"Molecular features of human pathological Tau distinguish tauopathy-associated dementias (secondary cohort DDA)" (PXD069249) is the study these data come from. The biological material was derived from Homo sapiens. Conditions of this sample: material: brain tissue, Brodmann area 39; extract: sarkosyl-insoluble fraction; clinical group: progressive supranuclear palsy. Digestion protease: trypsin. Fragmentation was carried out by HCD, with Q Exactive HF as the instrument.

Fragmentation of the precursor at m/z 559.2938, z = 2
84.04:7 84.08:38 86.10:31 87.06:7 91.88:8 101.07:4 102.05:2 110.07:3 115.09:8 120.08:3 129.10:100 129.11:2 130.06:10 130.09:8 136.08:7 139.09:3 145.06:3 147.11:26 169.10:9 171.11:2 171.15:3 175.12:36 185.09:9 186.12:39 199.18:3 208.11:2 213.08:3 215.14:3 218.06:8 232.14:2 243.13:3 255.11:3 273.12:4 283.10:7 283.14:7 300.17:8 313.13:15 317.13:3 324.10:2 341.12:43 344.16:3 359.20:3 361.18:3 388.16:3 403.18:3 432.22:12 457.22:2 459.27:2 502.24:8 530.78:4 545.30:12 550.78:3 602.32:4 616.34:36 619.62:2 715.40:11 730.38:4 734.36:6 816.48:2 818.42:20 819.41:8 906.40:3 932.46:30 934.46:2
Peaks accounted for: immonium K-17 = 84.08, immonium L/I = 86.10, immonium N = 87.06, immonium R = 129.11, b2-17 = 169.10, VA internal = 171.11, y1 = 175.12, b2 = 186.12, NC internal = 218.06, y2-17 = 273.12, b3-17 = 283.14, b3 = 300.17, NCV internal = 317.13, y3-17 = 344.16, y3 = 361.18, b4 = 403.18, y4 = 432.22, b5 = 502.24, y10^2 = 530.78, y5 = 545.30, precursor-17^2 = 550.78, y6 = 616.34, y7 = 715.40, y8 = 818.42, y9 = 932.46
Putative IDs:
#1 GKNCVAIAADR, probability 99%
Molecular formula: C45H80N16O15S
Intensity explained: 50%
Source protein: Proteasome subunit beta type-3 (PSMB3, P49720)
Position in protein: 16-26
Organism: Homo sapiens
Precursor neutral mass: 1116.573 Da